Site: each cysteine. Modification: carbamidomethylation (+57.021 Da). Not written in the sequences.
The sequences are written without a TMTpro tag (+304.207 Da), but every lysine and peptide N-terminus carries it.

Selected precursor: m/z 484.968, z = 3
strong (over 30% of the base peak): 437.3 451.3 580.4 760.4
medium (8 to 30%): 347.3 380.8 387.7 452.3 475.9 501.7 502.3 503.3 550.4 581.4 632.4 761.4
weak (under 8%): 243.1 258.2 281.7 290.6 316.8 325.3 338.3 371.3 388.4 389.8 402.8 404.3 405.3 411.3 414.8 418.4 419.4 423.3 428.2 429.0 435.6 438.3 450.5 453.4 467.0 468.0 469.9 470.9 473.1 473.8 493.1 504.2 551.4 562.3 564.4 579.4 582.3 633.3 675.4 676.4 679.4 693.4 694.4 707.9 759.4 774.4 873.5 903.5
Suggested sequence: VVEQLEK
Match probability: 0.99
Other contenders: none
Mods: only the fixed ones; Calculated monoisotopic mass: 1451.8845 Da; Explained intensity: 71%; Cleavages seen: 6 of 6; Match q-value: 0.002; Neutral mass: 1451.882 Da
Labelled peaks: 290.6 -> y2^2+, 347.3 -> y3^2+, 380.8 -> b4^2+, 404.3 -> b1, 411.3 -> y4^2+, 437.3 -> b5^2+, 451.3 -> y1, 475.9 -> y5^2+, 501.7 -> b6^2+, 562.3 -> y2-18, 580.4 -> y2, 581.4 -> y2 M+1, 632.4 -> b3, 633.3 -> b3 M+1, 675.4 -> y3-18, 676.4 -> y3-18 M+1, 693.4 -> y3, 694.4 -> y3 M+1, 760.4 -> b4, 761.4 -> b4 M+1, 873.5 -> b5

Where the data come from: organism=Homo sapiens. Sample conditions: material: retina (macular punch inferior to fovea); mixed in multiplex: post-mortem interval 12 h and 18 h, 7 donors; fraction: high pH fraction 23% acetonitrile. The enzyme used for digestion was trypsin. Measured on Orbitrap Eclipse (CID). Fragment m/z values are accurate only to about 0.5.